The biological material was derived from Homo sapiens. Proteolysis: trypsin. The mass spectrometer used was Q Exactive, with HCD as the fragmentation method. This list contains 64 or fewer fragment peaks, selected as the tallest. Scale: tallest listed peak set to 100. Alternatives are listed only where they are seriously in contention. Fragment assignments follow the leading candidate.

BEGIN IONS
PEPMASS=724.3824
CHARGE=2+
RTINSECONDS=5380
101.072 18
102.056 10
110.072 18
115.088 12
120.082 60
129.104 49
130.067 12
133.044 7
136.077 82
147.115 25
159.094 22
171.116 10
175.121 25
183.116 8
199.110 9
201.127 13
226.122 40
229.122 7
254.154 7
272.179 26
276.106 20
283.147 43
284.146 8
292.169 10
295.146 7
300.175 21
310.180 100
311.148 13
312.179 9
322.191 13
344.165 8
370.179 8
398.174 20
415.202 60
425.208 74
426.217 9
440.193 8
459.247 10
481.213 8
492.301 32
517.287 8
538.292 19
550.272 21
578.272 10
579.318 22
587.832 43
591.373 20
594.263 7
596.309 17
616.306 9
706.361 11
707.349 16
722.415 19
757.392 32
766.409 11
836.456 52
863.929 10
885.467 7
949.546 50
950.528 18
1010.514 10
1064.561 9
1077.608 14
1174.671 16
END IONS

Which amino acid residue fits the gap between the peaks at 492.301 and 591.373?
With a residue mass of 99.068, valine (V) matches the gap of 99.072.

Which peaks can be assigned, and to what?
101.072 -> imm Q, 102.056 -> a1, 120.082 -> imm F, 175.121 -> y1, 322.191 -> y2, 370.179 -> int. GSPQ, 481.213 -> b5-H2O, 492.301 -> y4, 579.318 -> y10-NH3(2+), 587.832 -> y10(2+), 591.373 -> y5, 722.415 -> y6, 836.456 -> y7, 949.546 -> y8, 1077.608 -> y9, 1174.671 -> y10

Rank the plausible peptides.
EGSPQLNMVGLFR
Match confidence: 0.99
Other candidates: -

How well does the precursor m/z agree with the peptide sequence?
A theoretical m/z of 724.3717 puts the error at +14.7 ppm.